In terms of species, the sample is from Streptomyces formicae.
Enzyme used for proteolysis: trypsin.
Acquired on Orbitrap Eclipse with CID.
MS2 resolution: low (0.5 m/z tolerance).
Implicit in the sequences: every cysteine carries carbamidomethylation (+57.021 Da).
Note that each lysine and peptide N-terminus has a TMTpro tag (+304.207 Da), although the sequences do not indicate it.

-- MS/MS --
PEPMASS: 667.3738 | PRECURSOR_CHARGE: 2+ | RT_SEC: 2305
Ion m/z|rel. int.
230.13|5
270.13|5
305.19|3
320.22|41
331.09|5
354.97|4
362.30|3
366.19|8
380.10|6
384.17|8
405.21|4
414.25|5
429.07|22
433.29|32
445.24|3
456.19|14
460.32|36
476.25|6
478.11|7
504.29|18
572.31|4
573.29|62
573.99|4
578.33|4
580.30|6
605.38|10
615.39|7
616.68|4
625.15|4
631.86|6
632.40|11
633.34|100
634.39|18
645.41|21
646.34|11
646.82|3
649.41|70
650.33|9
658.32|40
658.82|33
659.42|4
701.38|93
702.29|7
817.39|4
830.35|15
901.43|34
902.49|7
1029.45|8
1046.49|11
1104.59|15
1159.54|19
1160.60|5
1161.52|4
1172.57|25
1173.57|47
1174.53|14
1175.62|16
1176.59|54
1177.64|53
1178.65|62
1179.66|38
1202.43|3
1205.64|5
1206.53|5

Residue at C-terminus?
Arginine [R].

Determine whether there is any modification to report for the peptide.
No modifications to list.

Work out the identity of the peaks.
- y(6), 701.38
- y(7) +E, 830.35
- y(8) +A, 901.43
- b(1) +Q, 433.29
- b(2) +A, 504.29
- b(3) +E, 633.34
- b(5) +PS, 817.39
- b(7) +TQ, 1046.49
- b(8) +I, 1159.54
- y(2)-H2O, 270.13
- b(3)-H2O, 615.39
- b(7)-NH3, 1029.45
- a(1), 405.21
- a(2), 476.25
- a(3), 605.38
- precursor-H2O++, 658.32
- b(3) isotope, 634.39
- y(6) isotope, 702.29
- y(8) isotope, 902.49
- b(8) isotope, 1160.60

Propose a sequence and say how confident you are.
QAEPSTQIR
How sure: 99%

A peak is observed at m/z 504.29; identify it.
m/z 504.29 is identified as b(2), representing the first 2 residues (QA), charge 1+.

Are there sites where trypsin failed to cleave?
No, none.

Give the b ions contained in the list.
b1, b2, b3, b5, b7 and b8.